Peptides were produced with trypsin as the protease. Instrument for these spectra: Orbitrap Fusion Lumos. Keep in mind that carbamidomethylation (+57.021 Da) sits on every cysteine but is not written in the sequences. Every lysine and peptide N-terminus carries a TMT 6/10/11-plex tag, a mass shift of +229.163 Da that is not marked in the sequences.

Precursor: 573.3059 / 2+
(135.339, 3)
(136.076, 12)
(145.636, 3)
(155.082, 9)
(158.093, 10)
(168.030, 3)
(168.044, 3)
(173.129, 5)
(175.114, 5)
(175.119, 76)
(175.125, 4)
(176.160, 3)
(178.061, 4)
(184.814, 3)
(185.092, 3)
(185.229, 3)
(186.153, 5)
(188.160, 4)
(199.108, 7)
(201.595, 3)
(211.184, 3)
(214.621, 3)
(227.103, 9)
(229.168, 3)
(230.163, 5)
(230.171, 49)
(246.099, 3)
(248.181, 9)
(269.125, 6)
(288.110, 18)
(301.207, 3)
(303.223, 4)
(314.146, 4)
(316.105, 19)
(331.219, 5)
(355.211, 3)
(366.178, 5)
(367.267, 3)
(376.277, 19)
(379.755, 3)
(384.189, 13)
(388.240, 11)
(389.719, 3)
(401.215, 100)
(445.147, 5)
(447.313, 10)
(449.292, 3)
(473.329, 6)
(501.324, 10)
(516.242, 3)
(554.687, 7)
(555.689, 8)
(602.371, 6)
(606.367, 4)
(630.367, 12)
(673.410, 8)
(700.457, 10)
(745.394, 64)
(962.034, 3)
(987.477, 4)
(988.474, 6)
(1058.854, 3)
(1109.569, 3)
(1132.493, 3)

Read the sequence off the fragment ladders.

Precursor at m/z 573.3059 and 2+, hence neutral mass 1144.597 Da.

For the y series, read from the C-terminus and start from water plus a proton (19.018):
y1 175.119: +156.101 = R
y3 401.215: +226.096 = a gap, perhaps E + P
y4 516.242: +115.027 = D
From the final y ion to the whole peptide (MH+): 629.36 = a gap that this step does not resolve

Reading the b ions from the N-terminus, with a proton (1.007) as the start:
b1 331.219: +330.212 = T with the terminal +229.16
b2 388.240: +57.021 = G
b3 501.324: +113.084 = L/I
b4 630.367: +129.043 = E
b5 745.394: +115.027 = D
MH+ minus water minus the last b ion: 382.20 = a gap that this step does not resolve

The steps fix TGLED<226.096>R, where a mass stands for residues that they leave open. Any L could be I.

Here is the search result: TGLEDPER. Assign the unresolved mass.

226.096 = PE (calculated 226.095)
Whole peptide: calculated 1144.593 Da, measured 1144.597.

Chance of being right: 99%
Peak assignments: 158.093 (y1-NH3), 175.119 (y1), 199.108 (int. PE-CO), 227.103 (int. PE), 230.171 (cleaved tag), 303.223 (a1), 331.219 (b1), 384.189 (y3-NH3), 388.240 (b2), 401.215 (y3), 473.329 (a3), 501.324 (b3), 516.242 (y4), 602.371 (a4), 630.367 (b4), 745.394 (b5)